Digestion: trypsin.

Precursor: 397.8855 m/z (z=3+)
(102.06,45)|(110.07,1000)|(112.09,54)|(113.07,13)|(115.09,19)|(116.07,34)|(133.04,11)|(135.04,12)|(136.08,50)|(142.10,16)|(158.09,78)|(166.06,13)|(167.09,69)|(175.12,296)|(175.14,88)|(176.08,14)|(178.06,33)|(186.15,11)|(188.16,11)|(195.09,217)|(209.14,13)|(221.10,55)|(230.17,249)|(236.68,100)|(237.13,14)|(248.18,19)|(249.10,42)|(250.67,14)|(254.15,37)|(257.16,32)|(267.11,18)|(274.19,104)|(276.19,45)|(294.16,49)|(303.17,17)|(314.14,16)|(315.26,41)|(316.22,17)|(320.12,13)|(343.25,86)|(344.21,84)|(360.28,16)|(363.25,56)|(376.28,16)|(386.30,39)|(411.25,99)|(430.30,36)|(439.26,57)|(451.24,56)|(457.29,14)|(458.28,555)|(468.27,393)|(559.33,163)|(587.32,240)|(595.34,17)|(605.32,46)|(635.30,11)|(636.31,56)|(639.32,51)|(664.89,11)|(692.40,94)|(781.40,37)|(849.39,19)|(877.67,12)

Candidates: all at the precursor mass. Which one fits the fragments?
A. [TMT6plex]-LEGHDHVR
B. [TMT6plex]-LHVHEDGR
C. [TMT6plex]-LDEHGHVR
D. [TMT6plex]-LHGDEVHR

Option C. How many b and y ions does each candidate match? 6 for A, 3 for B, 11 for C and 5 for D.

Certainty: 99%
Peak identities: {"E immonium": 102.06, "H immonium": 110.07, "R-NH3 immonium": 112.09, "y1-NH3": 158.09, "HG-CO internal": 167.09, "y1": 175.12, "HG internal": 195.09, "HV-CO internal": 209.14, "whole tag": 230.17, "HV internal": 237.13, "EH-H2O internal": 249.10, "y2-NH3": 257.16, "EH internal": 267.11, "y2": 274.19, "GHV internal": 294.16, "y5^2": 303.17, "a1": 315.26, "b1": 343.25, "y3": 411.25, "y4-NH3": 451.24, "b2": 458.28, "y4": 468.27, "a3": 559.33, "b3": 587.32, "y5": 605.32, "b5": 781.40, "y7": 849.39}